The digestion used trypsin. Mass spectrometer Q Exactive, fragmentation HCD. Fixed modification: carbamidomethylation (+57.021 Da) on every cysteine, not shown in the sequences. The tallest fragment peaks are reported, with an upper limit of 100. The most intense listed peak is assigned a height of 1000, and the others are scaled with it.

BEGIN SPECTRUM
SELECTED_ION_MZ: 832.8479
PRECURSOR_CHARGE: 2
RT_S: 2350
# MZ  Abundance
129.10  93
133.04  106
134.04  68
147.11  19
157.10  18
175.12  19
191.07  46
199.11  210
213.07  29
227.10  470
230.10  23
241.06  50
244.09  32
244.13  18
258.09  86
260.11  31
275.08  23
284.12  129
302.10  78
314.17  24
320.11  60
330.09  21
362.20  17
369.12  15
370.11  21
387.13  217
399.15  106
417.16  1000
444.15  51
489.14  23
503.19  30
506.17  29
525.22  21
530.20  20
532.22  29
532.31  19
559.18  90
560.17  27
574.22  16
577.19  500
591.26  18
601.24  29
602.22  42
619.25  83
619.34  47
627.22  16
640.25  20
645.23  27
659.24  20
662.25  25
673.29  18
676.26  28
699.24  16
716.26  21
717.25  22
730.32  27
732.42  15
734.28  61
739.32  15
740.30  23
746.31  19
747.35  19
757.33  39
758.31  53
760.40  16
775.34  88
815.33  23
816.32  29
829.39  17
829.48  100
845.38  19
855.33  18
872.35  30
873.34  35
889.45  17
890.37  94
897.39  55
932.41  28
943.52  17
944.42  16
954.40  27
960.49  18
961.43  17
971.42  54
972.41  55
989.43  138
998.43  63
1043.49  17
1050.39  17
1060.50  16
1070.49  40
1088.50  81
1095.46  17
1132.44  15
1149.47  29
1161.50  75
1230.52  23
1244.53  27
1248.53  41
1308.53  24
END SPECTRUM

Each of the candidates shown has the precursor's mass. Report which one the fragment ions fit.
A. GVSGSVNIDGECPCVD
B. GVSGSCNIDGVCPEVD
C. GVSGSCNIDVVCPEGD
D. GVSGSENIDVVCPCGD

Choose C, GVSGSCNIDVVCPEGD.

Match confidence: 99%
Fragment assignments:
129.10  a2
133.04  C(cam) immonium
134.04  y1
157.10  b2
191.07  y2
199.11  int. PE-CO
227.10  int. PE
230.10  int. CP-CO
244.13  b3
258.09  int. CP
260.11  int. VC
275.08  int. CN
284.12  int. PEG
302.10  y3-H2O
314.17  int. DVV
320.11  y3
369.12  int. CPE-H2O
387.13  int. CPE
399.15  y4-H2O
417.16  y4
444.15  int. CPEG
503.19  int. CNID
530.20  b6-H2O
559.18  y5-H2O
577.19  y5
645.23  b7-NH3
662.25  b7
676.26  y6
747.35  a8
757.33  b8-H2O
758.31  b8-NH3
775.34  b8
872.35  b9-H2O
873.34  b9-NH3
890.37  b9
971.42  b10-H2O
972.41  b10-NH3
989.43  b10
1070.49  b11-H2O
1088.50  b11
1230.52  b12-H2O
1248.53  b12